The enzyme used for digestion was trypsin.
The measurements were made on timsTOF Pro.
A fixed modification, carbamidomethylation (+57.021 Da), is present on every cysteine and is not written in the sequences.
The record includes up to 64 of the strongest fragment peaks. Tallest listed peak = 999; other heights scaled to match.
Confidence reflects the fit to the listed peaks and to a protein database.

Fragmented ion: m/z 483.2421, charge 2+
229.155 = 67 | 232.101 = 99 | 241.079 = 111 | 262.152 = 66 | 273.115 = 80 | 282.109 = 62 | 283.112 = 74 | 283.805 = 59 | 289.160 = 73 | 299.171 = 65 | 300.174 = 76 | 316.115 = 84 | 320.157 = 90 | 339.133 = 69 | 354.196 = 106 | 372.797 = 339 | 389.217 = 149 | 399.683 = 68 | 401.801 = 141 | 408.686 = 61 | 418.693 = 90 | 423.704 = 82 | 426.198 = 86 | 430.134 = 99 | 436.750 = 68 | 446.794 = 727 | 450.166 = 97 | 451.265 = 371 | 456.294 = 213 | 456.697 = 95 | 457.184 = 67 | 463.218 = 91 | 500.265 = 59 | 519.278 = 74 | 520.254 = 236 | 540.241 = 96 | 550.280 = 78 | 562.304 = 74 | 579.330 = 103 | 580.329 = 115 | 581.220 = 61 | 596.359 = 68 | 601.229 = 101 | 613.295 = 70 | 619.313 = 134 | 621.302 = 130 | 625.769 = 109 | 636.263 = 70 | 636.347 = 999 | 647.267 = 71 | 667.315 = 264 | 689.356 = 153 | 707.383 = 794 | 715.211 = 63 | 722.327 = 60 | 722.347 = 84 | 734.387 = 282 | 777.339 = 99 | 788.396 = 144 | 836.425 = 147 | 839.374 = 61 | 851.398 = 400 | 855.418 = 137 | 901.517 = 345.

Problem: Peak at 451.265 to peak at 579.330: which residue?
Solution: The residue mass of glutamine (Q) is 128.059, which matches the gap of 128.065.

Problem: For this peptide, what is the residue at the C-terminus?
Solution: Arginine, R.

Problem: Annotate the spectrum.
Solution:
451.265,y3 +YIR
579.330,y4 +Q
636.347,y5 +G
707.383,y6 +A
354.196,y6++
836.425,y7 +E
562.304,y4-NH3
241.079,b2-H2O

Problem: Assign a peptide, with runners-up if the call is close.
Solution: EEAGQYIR
How sure: 0.90
Close rivals: none in contention